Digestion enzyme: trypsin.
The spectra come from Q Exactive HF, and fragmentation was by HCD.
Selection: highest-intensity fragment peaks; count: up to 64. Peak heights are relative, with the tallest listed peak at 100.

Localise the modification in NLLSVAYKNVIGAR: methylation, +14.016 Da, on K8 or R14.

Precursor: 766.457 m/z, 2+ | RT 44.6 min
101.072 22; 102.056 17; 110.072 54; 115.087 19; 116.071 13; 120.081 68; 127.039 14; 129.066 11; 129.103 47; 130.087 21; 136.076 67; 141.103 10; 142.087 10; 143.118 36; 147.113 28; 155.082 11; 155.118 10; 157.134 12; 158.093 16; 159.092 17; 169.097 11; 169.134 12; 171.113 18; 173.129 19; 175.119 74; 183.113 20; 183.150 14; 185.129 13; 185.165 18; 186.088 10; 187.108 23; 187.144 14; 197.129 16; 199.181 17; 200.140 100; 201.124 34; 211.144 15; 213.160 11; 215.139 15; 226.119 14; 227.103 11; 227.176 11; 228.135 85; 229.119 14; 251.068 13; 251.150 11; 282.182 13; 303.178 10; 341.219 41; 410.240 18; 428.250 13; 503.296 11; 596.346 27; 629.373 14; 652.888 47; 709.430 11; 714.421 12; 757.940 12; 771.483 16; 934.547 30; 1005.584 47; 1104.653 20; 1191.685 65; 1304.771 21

The fragment evidence, y(1) at 175.119, y(3) at 303.178 and y(6) at 629.373, agrees with K8 but not with R14. The answer is K8, corresponding to NLLSVAYK[Methyl]NVIGAR.

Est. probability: 0.90
Identified fragments:
internal GA-CO: 101.072
internal GA: 129.066
immonium Y: 136.076
internal VA-CO: 143.118
y(1)-NH3: 158.093
internal SV-H2O: 169.097
internal VA: 171.113
internal LS-CO: 173.129
y(1): 175.119
internal LS-H2O: 183.113
internal VI-CO: 185.165
internal SV: 187.108
internal LL-CO: 199.181
a(2): 200.140
internal LS: 201.124
internal VI: 213.160
internal LL: 227.176
b(2): 228.135
y(3): 303.178
b(3): 341.219
b(4)-H2O: 410.240
b(4): 428.250
y(9)++: 503.296
y(11)++: 596.346
y(6): 629.373
y(12)++: 652.888
y(13)++: 709.430
prec-NH3++: 757.940
y(7): 771.483
y(8): 934.547
y(9): 1005.584
y(10): 1104.653
y(11): 1191.685
y(12): 1304.771